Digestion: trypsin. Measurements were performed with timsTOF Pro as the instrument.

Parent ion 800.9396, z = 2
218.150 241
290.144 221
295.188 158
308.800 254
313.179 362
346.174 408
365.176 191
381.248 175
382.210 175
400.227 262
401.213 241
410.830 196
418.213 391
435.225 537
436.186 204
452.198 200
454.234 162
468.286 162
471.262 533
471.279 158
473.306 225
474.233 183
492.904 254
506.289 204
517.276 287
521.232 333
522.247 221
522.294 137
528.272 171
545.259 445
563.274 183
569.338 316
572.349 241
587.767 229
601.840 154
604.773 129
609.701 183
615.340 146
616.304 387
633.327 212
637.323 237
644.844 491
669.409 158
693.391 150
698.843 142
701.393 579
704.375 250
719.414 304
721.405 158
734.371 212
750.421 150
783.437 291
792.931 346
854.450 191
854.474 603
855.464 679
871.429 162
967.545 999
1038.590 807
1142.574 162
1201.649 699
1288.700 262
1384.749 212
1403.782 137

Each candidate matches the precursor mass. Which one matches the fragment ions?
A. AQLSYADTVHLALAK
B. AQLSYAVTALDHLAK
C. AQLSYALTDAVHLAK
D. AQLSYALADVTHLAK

D, AQLSYALADVTHLAK. Matching the b and y ions to the spectrum gives 8 for A, 9 for B, 10 for C and 12 for D.

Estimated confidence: near certain
Matched peaks: 218.15 is y2; 382.21 is b4-H2O; 435.23 is int. LSYA; 468.29 is y4; 563.27 is b5; 569.34 is y5; 616.30 is b6-H2O; 644.84 is y12^2; 701.39 is y13^2; 783.44 is y7; 854.47 is y8; 967.55 is y9; 1038.59 is y10; 1201.65 is y11; 1288.70 is y12; 1384.75 is y13-NH3